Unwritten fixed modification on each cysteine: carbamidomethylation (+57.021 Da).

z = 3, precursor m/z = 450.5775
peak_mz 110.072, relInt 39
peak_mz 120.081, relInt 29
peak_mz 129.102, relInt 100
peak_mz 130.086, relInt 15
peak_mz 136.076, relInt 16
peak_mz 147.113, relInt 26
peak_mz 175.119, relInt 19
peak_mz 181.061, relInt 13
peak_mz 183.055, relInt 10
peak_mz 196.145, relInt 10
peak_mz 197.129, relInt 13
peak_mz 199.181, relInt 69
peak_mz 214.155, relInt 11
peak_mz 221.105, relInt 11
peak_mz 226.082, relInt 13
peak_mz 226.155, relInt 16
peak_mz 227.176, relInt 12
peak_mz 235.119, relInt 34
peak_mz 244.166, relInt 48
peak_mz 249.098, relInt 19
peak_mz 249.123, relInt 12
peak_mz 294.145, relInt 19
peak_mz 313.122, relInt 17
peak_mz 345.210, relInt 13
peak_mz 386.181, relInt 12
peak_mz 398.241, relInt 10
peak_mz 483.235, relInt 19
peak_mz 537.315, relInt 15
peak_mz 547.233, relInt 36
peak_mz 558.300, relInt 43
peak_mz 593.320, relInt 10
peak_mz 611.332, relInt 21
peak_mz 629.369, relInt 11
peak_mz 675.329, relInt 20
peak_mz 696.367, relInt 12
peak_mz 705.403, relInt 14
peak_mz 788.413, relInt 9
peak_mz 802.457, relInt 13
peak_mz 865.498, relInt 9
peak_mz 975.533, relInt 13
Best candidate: ENIQHVNVATPK (90%)
PTMs: none
Share of listed intensity explained: 37%
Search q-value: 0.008
Precursor neutral mass: 1348.711 Da
Residues whose order the peaks leave open: E1-Q4, H5-V6, N7-A9
Peak annotations: [(110.07, "imm. H"), (129.10, "y1-H2O+"), (130.09, "y1-NH3+"), (147.11, "y1+"), (226.08, "b2-H2O+"), (226.16, "y2-H2O+"), (244.17, "y2+"), (345.21, "y3+"), (398.24, "y4-H2O+"), (629.37, "y6+"), (865.50, "y8+"), (975.53, "y9-H2O+")]

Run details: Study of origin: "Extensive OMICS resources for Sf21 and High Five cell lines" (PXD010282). Species in the dataset: Spodoptera frugiperda and Trichoplusia ni. The sample: strain: Sf21; material: cells; extract: tryptic peptides, high pH reversed-phase prefractionated; method: MaxQuant Andromeda peak list, HCD FTMS. The proteins underwent trypsin digestion. Processing: isotope clusters collapsed and converted to charge 1; other peaks left as measured.